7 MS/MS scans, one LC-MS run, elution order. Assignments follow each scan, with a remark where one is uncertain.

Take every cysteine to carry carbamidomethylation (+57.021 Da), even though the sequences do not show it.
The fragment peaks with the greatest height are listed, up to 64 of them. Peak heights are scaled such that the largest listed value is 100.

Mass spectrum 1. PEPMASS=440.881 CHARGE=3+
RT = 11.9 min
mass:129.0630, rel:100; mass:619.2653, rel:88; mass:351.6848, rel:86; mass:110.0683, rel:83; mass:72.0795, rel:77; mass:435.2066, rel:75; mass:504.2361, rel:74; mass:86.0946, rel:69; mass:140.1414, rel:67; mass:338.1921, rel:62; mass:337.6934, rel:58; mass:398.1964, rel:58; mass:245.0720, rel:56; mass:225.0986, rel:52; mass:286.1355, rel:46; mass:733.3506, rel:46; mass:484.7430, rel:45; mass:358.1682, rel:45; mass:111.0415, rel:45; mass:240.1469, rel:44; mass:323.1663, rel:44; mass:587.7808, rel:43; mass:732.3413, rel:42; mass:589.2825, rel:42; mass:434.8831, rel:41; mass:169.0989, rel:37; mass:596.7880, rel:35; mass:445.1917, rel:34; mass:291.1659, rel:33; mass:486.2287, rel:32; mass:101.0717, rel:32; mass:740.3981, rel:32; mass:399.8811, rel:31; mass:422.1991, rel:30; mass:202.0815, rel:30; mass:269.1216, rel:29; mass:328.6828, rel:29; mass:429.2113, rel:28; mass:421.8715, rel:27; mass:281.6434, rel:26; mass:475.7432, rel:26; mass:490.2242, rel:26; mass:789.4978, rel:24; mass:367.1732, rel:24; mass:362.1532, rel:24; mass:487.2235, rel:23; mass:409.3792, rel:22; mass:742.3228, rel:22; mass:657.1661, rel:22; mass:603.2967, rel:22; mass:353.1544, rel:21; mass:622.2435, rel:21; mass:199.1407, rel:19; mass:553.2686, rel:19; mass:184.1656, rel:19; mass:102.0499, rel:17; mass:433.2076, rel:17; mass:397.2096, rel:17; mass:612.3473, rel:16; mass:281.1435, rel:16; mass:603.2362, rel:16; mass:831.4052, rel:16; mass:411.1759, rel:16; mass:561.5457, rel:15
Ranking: no confident match

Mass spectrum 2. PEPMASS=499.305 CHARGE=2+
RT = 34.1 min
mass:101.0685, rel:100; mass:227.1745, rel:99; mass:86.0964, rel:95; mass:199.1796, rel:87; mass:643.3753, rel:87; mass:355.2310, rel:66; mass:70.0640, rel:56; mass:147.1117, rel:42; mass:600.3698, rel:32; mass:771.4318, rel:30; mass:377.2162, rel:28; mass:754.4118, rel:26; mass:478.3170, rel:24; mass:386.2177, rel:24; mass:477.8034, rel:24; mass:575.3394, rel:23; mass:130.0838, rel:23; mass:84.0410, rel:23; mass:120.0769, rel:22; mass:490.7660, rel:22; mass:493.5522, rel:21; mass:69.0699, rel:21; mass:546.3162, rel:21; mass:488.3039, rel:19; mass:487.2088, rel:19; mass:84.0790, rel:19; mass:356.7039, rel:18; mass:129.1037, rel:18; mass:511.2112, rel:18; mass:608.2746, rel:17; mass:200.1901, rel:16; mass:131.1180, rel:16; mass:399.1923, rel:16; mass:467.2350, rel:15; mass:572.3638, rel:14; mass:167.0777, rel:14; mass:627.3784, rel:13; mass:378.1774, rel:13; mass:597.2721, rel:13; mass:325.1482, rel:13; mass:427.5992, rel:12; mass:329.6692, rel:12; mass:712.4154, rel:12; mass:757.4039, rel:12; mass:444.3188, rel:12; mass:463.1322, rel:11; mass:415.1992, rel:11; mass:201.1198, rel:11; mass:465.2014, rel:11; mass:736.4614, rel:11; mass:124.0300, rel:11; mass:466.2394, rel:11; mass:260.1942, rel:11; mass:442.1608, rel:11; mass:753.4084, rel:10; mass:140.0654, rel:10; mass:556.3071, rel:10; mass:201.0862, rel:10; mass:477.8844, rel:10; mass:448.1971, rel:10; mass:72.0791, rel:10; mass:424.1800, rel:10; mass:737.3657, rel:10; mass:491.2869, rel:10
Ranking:
1) LLQPIK[+43.0058]DK: 90%
Fragment matches:
mass:101.0685, rel:100, assignment:Imm-Q; mass:227.1745, rel:99, assignment:b2; mass:86.0964, rel:95, assignment:Imm-L/I; mass:199.1796, rel:87, assignment:a2; mass:643.3753, rel:87, assignment:y5; mass:355.2310, rel:66, assignment:b3; mass:70.0640, rel:56, assignment:Imm-P; mass:147.1117, rel:42, assignment:y1; mass:600.3698, rel:32, assignment:none; mass:771.4318, rel:30, assignment:y6; mass:377.2162, rel:28, assignment:y6-H2O(2+); mass:754.4118, rel:26, assignment:y6-NH3; mass:478.3170, rel:24, assignment:none; mass:386.2177, rel:24, assignment:y6(2+); mass:477.8034, rel:24, assignment:none; mass:575.3394, rel:23, assignment:none; mass:130.0838, rel:23, assignment:y1-NH3; mass:84.0410, rel:23, assignment:none; mass:120.0769, rel:22, assignment:none; mass:490.7660, rel:22, assignment:none; mass:493.5522, rel:21, assignment:none; mass:69.0699, rel:21, assignment:none; mass:546.3162, rel:21, assignment:y4; mass:488.3039, rel:19, assignment:none; mass:487.2088, rel:19, assignment:none; mass:84.0790, rel:19, assignment:Imm-K-NH3; mass:356.7039, rel:18, assignment:none; mass:129.1037, rel:18, assignment:none; mass:511.2112, rel:18, assignment:none; mass:608.2746, rel:17, assignment:none; mass:200.1901, rel:16, assignment:none; mass:131.1180, rel:16, assignment:none; mass:399.1923, rel:16, assignment:none; mass:467.2350, rel:15, assignment:none; mass:572.3638, rel:14, assignment:none; mass:167.0777, rel:14, assignment:none; mass:627.3784, rel:13, assignment:none; mass:378.1774, rel:13, assignment:none; mass:597.2721, rel:13, assignment:none; mass:325.1482, rel:13, assignment:none; mass:427.5992, rel:12, assignment:none; mass:329.6692, rel:12, assignment:none; mass:712.4154, rel:12, assignment:none; mass:757.4039, rel:12, assignment:none; mass:444.3188, rel:12, assignment:none; mass:463.1322, rel:11, assignment:none; mass:415.1992, rel:11, assignment:none; mass:201.1198, rel:11, assignment:none; mass:465.2014, rel:11, assignment:none; mass:736.4614, rel:11, assignment:b6; mass:124.0300, rel:11, assignment:none; mass:466.2394, rel:11, assignment:none; mass:260.1942, rel:11, assignment:none; mass:442.1608, rel:11, assignment:none; mass:753.4084, rel:10, assignment:y6-H2O; mass:140.0654, rel:10, assignment:none; mass:556.3071, rel:10, assignment:none; mass:201.0862, rel:10, assignment:none; mass:477.8844, rel:10, assignment:none; mass:448.1971, rel:10, assignment:none; mass:72.0791, rel:10, assignment:none; mass:424.1800, rel:10, assignment:none; mass:737.3657, rel:10, assignment:none; mass:491.2869, rel:10, assignment:none

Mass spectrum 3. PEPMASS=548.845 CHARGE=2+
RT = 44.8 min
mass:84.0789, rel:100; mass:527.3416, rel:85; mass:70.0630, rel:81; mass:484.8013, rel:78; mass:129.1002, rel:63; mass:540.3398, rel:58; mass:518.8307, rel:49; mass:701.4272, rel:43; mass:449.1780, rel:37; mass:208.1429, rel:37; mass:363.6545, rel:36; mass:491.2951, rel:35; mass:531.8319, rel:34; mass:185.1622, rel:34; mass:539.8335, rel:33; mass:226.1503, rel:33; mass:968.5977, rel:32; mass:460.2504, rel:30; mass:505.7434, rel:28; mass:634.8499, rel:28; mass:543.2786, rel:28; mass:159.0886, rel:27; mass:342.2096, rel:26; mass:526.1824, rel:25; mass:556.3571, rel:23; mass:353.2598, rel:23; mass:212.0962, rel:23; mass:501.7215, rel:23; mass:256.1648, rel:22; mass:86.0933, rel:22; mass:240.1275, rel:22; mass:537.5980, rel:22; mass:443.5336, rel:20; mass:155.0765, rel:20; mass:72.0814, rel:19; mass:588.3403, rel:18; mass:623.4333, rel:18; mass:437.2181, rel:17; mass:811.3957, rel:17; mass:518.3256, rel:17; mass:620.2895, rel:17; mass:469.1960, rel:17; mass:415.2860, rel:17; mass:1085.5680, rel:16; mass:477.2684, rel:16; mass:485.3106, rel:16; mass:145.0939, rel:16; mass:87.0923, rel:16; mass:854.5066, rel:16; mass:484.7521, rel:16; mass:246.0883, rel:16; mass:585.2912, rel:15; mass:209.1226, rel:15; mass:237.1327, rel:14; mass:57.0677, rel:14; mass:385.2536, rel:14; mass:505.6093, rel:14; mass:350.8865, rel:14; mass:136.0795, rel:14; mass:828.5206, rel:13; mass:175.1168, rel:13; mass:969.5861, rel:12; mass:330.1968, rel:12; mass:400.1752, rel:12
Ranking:
1) KPGLLEK[+43.0058]LR: 90%
Fragment matches:
mass:84.0789, rel:100, assignment:Imm-K-NH3; mass:527.3416, rel:85, assignment:none; mass:70.0630, rel:81, assignment:Imm-P; mass:484.8013, rel:78, assignment:y8(2+); mass:129.1002, rel:63, assignment:none; mass:540.3398, rel:58, assignment:prec-NH3(2+); mass:518.8307, rel:49, assignment:none; mass:701.4272, rel:43, assignment:y5; mass:449.1780, rel:37, assignment:none; mass:208.1429, rel:37, assignment:b2-H2O; mass:363.6545, rel:36, assignment:none; mass:491.2951, rel:35, assignment:none; mass:531.8319, rel:34, assignment:none; mass:185.1622, rel:34, assignment:none; mass:539.8335, rel:33, assignment:prec-H2O(2+); mass:226.1503, rel:33, assignment:none; mass:968.5977, rel:32, assignment:y8; mass:460.2504, rel:30, assignment:none; mass:505.7434, rel:28, assignment:none; mass:634.8499, rel:28, assignment:none; mass:543.2786, rel:28, assignment:none; mass:159.0886, rel:27, assignment:none; mass:342.2096, rel:26, assignment:y5-H2O(2+); mass:526.1824, rel:25, assignment:none; mass:556.3571, rel:23, assignment:none; mass:353.2598, rel:23, assignment:none; mass:212.0962, rel:23, assignment:none; mass:501.7215, rel:23, assignment:none; mass:256.1648, rel:22, assignment:none; mass:86.0933, rel:22, assignment:none; mass:240.1275, rel:22, assignment:none; mass:537.5980, rel:22, assignment:none; mass:443.5336, rel:20, assignment:none; mass:155.0765, rel:20, assignment:none; mass:72.0814, rel:19, assignment:none; mass:588.3403, rel:18, assignment:y4; mass:623.4333, rel:18, assignment:none; mass:437.2181, rel:17, assignment:none; mass:811.3957, rel:17, assignment:none; mass:518.3256, rel:17, assignment:none; mass:620.2895, rel:17, assignment:none; mass:469.1960, rel:17, assignment:none; mass:415.2860, rel:17, assignment:none; mass:1085.5680, rel:16, assignment:none; mass:477.2684, rel:16, assignment:none; mass:485.3106, rel:16, assignment:none; mass:145.0939, rel:16, assignment:none; mass:87.0923, rel:16, assignment:none; mass:854.5066, rel:16, assignment:y7-NH3; mass:484.7521, rel:16, assignment:none; mass:246.0883, rel:16, assignment:none; mass:585.2912, rel:15, assignment:none; mass:209.1226, rel:15, assignment:none; mass:237.1327, rel:14, assignment:none; mass:57.0677, rel:14, assignment:none; mass:385.2536, rel:14, assignment:none; mass:505.6093, rel:14, assignment:none; mass:350.8865, rel:14, assignment:none; mass:136.0795, rel:14, assignment:none; mass:828.5206, rel:13, assignment:none; mass:175.1168, rel:13, assignment:y1; mass:969.5861, rel:12, assignment:none; mass:330.1968, rel:12, assignment:none; mass:400.1752, rel:12, assignment:none

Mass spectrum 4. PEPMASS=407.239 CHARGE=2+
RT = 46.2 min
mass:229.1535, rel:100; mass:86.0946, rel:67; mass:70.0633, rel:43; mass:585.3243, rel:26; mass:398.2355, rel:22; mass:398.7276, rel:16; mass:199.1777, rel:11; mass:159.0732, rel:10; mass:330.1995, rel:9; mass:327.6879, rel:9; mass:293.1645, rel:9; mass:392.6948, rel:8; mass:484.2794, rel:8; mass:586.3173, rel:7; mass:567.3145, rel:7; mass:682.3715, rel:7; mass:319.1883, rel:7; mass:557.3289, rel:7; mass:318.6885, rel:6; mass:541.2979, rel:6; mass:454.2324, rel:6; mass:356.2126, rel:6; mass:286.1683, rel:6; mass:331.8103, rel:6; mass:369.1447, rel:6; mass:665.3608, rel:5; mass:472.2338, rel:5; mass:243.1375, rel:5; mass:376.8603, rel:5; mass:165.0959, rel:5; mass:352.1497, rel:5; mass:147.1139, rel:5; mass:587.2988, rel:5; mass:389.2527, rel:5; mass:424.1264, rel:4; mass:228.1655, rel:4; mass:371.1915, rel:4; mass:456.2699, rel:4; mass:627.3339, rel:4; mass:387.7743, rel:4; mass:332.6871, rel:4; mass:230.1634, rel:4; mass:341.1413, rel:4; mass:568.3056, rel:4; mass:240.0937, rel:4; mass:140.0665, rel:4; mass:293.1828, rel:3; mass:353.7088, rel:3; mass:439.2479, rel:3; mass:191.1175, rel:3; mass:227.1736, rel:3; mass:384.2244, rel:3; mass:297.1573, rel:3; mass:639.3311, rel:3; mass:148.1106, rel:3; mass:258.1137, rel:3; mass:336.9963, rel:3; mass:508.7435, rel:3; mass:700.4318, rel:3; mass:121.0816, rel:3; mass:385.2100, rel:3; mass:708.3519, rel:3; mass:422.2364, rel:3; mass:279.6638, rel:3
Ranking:
1) ILEQTPL: 90%
Fragment matches:
mass:229.1535, rel:100, assignment:y2; mass:86.0946, rel:67, assignment:Imm-L/I; mass:70.0633, rel:43, assignment:Imm-P; mass:585.3243, rel:26, assignment:b5; mass:398.2355, rel:22, assignment:prec-H2O(2+); mass:398.7276, rel:16, assignment:prec-NH3(2+); mass:199.1777, rel:11, assignment:a2; mass:159.0732, rel:10, assignment:none; mass:330.1995, rel:9, assignment:y3; mass:327.6879, rel:9, assignment:none; mass:293.1645, rel:9, assignment:none; mass:392.6948, rel:8, assignment:none; mass:484.2794, rel:8, assignment:none; mass:586.3173, rel:7, assignment:none; mass:567.3145, rel:7, assignment:b5-H2O; mass:682.3715, rel:7, assignment:b6; mass:319.1883, rel:7, assignment:none; mass:557.3289, rel:7, assignment:a5; mass:318.6885, rel:6, assignment:none; mass:541.2979, rel:6, assignment:none; mass:454.2324, rel:6, assignment:none; mass:356.2126, rel:6, assignment:b3; mass:286.1683, rel:6, assignment:none; mass:331.8103, rel:6, assignment:none; mass:369.1447, rel:6, assignment:none; mass:665.3608, rel:5, assignment:none; mass:472.2338, rel:5, assignment:internal LEQT; mass:243.1375, rel:5, assignment:none; mass:376.8603, rel:5, assignment:none; mass:165.0959, rel:5, assignment:none; mass:352.1497, rel:5, assignment:none; mass:147.1139, rel:5, assignment:none; mass:587.2988, rel:5, assignment:y5; mass:389.2527, rel:5, assignment:none; mass:424.1264, rel:4, assignment:none; mass:228.1655, rel:4, assignment:none; mass:371.1915, rel:4, assignment:internal LEQ; mass:456.2699, rel:4, assignment:none; mass:627.3339, rel:4, assignment:none; mass:387.7743, rel:4, assignment:none; mass:332.6871, rel:4, assignment:none; mass:230.1634, rel:4, assignment:none; mass:341.1413, rel:4, assignment:none; mass:568.3056, rel:4, assignment:none; mass:240.0937, rel:4, assignment:none; mass:140.0665, rel:4, assignment:none; mass:293.1828, rel:3, assignment:none; mass:353.7088, rel:3, assignment:none; mass:439.2479, rel:3, assignment:none; mass:191.1175, rel:3, assignment:none; mass:227.1736, rel:3, assignment:b2; mass:384.2244, rel:3, assignment:none; mass:297.1573, rel:3, assignment:none; mass:639.3311, rel:3, assignment:none; mass:148.1106, rel:3, assignment:none; mass:258.1137, rel:3, assignment:none; mass:336.9963, rel:3, assignment:none; mass:508.7435, rel:3, assignment:none; mass:700.4318, rel:3, assignment:none; mass:121.0816, rel:3, assignment:none; mass:385.2100, rel:3, assignment:none; mass:708.3519, rel:3, assignment:none; mass:422.2364, rel:3, assignment:none; mass:279.6638, rel:3, assignment:none

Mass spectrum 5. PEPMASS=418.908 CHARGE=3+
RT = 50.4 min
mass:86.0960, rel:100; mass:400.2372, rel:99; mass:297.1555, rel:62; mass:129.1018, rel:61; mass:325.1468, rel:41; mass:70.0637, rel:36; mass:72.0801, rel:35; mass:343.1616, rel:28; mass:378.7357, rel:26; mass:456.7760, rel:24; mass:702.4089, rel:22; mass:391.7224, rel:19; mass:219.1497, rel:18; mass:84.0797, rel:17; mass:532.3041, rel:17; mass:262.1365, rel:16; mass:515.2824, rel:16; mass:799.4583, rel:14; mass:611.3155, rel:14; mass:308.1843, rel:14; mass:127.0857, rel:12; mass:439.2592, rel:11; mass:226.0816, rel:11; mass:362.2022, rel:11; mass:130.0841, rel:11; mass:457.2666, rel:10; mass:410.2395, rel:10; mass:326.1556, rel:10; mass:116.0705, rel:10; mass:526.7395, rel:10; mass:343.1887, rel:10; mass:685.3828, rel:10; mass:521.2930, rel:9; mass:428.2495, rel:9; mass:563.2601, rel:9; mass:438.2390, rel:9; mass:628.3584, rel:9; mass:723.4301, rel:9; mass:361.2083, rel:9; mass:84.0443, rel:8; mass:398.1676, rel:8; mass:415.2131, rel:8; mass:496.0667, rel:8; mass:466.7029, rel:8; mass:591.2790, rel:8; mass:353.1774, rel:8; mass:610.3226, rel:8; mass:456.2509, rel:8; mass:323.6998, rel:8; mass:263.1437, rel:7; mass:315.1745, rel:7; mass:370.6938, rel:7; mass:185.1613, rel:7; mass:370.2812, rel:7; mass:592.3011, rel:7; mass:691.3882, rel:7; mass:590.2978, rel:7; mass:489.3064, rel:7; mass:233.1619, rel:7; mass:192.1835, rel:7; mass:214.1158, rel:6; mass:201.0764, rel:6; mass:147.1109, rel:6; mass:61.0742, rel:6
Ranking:
1) EGGVLPGIK[+43.0058]VDK: 90%
Fragment matches:
mass:86.0960, rel:100, assignment:Imm-L/I; mass:400.2372, rel:99, assignment:y7(2+); mass:297.1555, rel:62, assignment:none; mass:129.1018, rel:61, assignment:y1-H2O; mass:325.1468, rel:41, assignment:b4-H2O; mass:70.0637, rel:36, assignment:Imm-P; mass:72.0801, rel:35, assignment:Imm-V; mass:343.1616, rel:28, assignment:b4; mass:378.7357, rel:26, assignment:none; mass:456.7760, rel:24, assignment:y8(2+); mass:702.4089, rel:22, assignment:y6; mass:391.7224, rel:19, assignment:y7-NH3(2+); mass:219.1497, rel:18, assignment:none; mass:84.0797, rel:17, assignment:Imm-K-NH3; mass:532.3041, rel:17, assignment:y4; mass:262.1365, rel:16, assignment:y2; mass:515.2824, rel:16, assignment:y4-NH3; mass:799.4583, rel:14, assignment:y7; mass:611.3155, rel:14, assignment:none; mass:308.1843, rel:14, assignment:none; mass:127.0857, rel:12, assignment:none; mass:439.2592, rel:11, assignment:none; mass:226.0816, rel:11, assignment:b3-H2O; mass:362.2022, rel:11, assignment:none; mass:130.0841, rel:11, assignment:y1-NH3; mass:457.2666, rel:10, assignment:none; mass:410.2395, rel:10, assignment:none; mass:326.1556, rel:10, assignment:none; mass:116.0705, rel:10, assignment:none; mass:526.7395, rel:10, assignment:none; mass:343.1887, rel:10, assignment:y3-H2O; mass:685.3828, rel:10, assignment:y6-NH3; mass:521.2930, rel:9, assignment:none; mass:428.2495, rel:9, assignment:a5; mass:563.2601, rel:9, assignment:none; mass:438.2390, rel:9, assignment:b5-H2O; mass:628.3584, rel:9, assignment:y5-NH3; mass:723.4301, rel:9, assignment:none; mass:361.2083, rel:9, assignment:y3; mass:84.0443, rel:8, assignment:Imm-E-H2O; mass:398.1676, rel:8, assignment:none; mass:415.2131, rel:8, assignment:none; mass:496.0667, rel:8, assignment:none; mass:466.7029, rel:8, assignment:none; mass:591.2790, rel:8, assignment:none; mass:353.1774, rel:8, assignment:none; mass:610.3226, rel:8, assignment:b7; mass:456.2509, rel:8, assignment:b5; mass:323.6998, rel:8, assignment:none; mass:263.1437, rel:7, assignment:none; mass:315.1745, rel:7, assignment:none; mass:370.6938, rel:7, assignment:none; mass:185.1613, rel:7, assignment:none; mass:370.2812, rel:7, assignment:none; mass:592.3011, rel:7, assignment:b7-H2O; mass:691.3882, rel:7, assignment:none; mass:590.2978, rel:7, assignment:none; mass:489.3064, rel:7, assignment:none; mass:233.1619, rel:7, assignment:none; mass:192.1835, rel:7, assignment:none; mass:214.1158, rel:6, assignment:internal GGV; mass:201.0764, rel:6, assignment:none; mass:147.1109, rel:6, assignment:y1; mass:61.0742, rel:6, assignment:none

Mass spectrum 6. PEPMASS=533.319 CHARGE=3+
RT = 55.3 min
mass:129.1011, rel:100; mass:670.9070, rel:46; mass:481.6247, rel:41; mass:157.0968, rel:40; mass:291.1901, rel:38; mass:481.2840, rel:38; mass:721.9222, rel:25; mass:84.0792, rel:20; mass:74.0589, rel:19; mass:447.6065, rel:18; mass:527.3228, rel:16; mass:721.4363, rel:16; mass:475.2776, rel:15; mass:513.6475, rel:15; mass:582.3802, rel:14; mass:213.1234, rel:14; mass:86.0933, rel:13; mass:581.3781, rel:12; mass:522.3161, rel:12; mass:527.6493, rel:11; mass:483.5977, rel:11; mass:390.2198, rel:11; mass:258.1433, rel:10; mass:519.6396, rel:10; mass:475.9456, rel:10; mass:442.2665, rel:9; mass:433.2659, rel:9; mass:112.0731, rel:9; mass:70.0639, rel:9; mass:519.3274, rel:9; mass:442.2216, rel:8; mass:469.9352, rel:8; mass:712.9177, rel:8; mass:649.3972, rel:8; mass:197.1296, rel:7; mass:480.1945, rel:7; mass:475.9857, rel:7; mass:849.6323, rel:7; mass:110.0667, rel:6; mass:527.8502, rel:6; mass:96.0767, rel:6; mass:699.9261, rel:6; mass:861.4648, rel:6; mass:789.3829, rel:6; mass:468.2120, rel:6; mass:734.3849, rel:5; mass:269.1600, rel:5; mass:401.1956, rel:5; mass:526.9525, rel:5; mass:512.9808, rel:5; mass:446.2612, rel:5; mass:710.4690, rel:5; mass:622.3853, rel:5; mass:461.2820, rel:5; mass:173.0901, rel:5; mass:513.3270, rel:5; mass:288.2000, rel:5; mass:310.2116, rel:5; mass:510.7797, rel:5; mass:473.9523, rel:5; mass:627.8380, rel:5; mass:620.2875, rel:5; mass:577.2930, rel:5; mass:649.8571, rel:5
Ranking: unknown

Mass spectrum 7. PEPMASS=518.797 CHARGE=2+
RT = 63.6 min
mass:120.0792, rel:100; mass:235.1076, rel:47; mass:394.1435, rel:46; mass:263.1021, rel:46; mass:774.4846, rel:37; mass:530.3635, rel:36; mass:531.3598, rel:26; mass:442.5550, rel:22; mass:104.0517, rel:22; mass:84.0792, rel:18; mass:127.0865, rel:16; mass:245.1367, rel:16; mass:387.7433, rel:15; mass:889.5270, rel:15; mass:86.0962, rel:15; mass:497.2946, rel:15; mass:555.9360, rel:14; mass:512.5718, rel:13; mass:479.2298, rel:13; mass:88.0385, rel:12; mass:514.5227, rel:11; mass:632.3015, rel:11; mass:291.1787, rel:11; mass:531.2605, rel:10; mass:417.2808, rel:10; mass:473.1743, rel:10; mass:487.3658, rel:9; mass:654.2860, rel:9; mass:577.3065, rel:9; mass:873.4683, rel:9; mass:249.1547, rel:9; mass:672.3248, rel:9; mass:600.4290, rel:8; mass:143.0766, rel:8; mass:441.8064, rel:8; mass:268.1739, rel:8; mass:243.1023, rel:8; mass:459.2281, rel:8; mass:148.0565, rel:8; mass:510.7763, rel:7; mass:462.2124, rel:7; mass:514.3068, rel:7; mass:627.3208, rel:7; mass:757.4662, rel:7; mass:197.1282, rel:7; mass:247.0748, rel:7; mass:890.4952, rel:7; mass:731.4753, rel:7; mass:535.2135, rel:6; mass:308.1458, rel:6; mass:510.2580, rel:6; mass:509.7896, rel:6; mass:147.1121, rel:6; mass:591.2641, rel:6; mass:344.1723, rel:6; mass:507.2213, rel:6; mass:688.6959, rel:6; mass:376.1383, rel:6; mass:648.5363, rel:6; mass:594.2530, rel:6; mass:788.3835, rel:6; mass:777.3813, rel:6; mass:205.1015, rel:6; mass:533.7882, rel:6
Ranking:
1) FDMILKVK[+43.0058]: 50%
2) FDMILK[+43.0058]VK: 35%
The peaks do not settle the modification site.
Fragment matches for the leading candidate:
mass:120.0792, rel:100, assignment:Imm-F; mass:235.1076, rel:47, assignment:a2; mass:394.1435, rel:46, assignment:b3; mass:263.1021, rel:46, assignment:b2; mass:774.4846, rel:37, assignment:y6; mass:530.3635, rel:36, assignment:y4; mass:531.3598, rel:26, assignment:none; mass:442.5550, rel:22, assignment:none; mass:104.0517, rel:22, assignment:Imm-M; mass:84.0792, rel:18, assignment:Imm-K-NH3; mass:127.0865, rel:16, assignment:none; mass:245.1367, rel:16, assignment:none; mass:387.7433, rel:15, assignment:y6(2+); mass:889.5270, rel:15, assignment:y7; mass:86.0962, rel:15, assignment:Imm-L/I; mass:497.2946, rel:15, assignment:none; mass:555.9360, rel:14, assignment:none; mass:512.5718, rel:13, assignment:none; mass:479.2298, rel:13, assignment:a4; mass:88.0385, rel:12, assignment:Imm-D; mass:514.5227, rel:11, assignment:none; mass:632.3015, rel:11, assignment:none; mass:291.1787, rel:11, assignment:none; mass:531.2605, rel:10, assignment:none; mass:417.2808, rel:10, assignment:y3; mass:473.1743, rel:10, assignment:none; mass:487.3658, rel:9, assignment:none; mass:654.2860, rel:9, assignment:none; mass:577.3065, rel:9, assignment:none; mass:873.4683, rel:9, assignment:none; mass:249.1547, rel:9, assignment:none; mass:672.3248, rel:9, assignment:none; mass:600.4290, rel:8, assignment:none; mass:143.0766, rel:8, assignment:none; mass:441.8064, rel:8, assignment:none; mass:268.1739, rel:8, assignment:none; mass:243.1023, rel:8, assignment:none; mass:459.2281, rel:8, assignment:none; mass:148.0565, rel:8, assignment:none; mass:510.7763, rel:7, assignment:none; mass:462.2124, rel:7, assignment:none; mass:514.3068, rel:7, assignment:none; mass:627.3208, rel:7, assignment:none; mass:757.4662, rel:7, assignment:y6-NH3; mass:197.1282, rel:7, assignment:none; mass:247.0748, rel:7, assignment:internal DM; mass:890.4952, rel:7, assignment:none; mass:731.4753, rel:7, assignment:none; mass:535.2135, rel:6, assignment:none; mass:308.1458, rel:6, assignment:none; mass:510.2580, rel:6, assignment:none; mass:509.7896, rel:6, assignment:prec-H2O(2+); mass:147.1121, rel:6, assignment:none; mass:591.2641, rel:6, assignment:none; mass:344.1723, rel:6, assignment:none; mass:507.2213, rel:6, assignment:b4; mass:688.6959, rel:6, assignment:none; mass:376.1383, rel:6, assignment:b3-H2O; mass:648.5363, rel:6, assignment:none; mass:594.2530, rel:6, assignment:none; mass:788.3835, rel:6, assignment:none; mass:777.3813, rel:6, assignment:none; mass:205.1015, rel:6, assignment:none; mass:533.7882, rel:6, assignment:none

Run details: Source species: Morus alba. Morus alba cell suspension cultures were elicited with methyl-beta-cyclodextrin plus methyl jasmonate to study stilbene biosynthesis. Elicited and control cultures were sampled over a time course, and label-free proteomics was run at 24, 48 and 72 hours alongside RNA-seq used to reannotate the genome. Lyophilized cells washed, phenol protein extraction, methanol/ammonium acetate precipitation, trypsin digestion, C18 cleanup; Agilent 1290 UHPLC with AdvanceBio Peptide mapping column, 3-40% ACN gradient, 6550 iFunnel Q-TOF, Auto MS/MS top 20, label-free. Conditions of this sample: material: suspension culture cells; extract: total protein, phenol extraction, tryptic digest. Proteins were proteolysed with trypsin. Fragmentation was carried out by CID, with 6550 iFunnel Q-TOF LC/MS as the instrument.